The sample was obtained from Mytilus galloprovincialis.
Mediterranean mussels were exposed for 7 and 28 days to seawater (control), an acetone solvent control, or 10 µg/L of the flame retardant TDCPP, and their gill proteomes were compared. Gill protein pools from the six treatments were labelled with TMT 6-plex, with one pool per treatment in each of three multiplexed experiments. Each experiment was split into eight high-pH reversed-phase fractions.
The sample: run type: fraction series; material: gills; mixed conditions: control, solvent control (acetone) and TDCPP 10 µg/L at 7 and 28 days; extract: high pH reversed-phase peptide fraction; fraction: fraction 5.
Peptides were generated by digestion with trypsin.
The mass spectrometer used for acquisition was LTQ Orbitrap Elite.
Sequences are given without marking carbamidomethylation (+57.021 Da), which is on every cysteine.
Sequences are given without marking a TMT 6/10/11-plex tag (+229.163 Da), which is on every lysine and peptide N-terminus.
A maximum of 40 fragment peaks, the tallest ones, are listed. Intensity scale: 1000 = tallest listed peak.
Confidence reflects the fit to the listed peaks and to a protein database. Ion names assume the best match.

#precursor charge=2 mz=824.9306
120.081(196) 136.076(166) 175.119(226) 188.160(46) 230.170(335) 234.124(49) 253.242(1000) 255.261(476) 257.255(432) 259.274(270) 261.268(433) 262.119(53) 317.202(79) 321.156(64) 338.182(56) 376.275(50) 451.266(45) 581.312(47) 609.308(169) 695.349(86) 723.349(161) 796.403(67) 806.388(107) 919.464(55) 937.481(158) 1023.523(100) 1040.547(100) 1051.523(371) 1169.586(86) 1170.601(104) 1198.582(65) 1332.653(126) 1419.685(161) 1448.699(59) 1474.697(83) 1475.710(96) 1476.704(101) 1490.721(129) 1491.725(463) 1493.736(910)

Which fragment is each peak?
175.119 [y1 +R], 338.182 [y2 +Y], 451.266 [y3 +L], 1040.547 [y8], 1169.586 [y9 +E], 1332.653 [y10 +Y], 317.202 [b1 +S], 609.308 [b3 +YE], 723.349 [b4 +N], 937.481 [b6 +TL], 1051.523 [b7 +N], 1198.582 [b8 +F], 321.156 [y2-NH3], 695.349 [y5-NH3], 1023.523 [y8-NH3], 806.388 [b5-H2O], 919.464 [b6-H2O], 581.312 [a3], 1170.601 [a8], 120.081 [imm. F], 136.076 [imm. Y], 230.170 [cleaved tag]

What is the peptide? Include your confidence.
SYENTLNFLYR - very strong

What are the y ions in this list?
y1, y2, y3, y8, y9 and y10.

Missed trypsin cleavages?
No site was missed.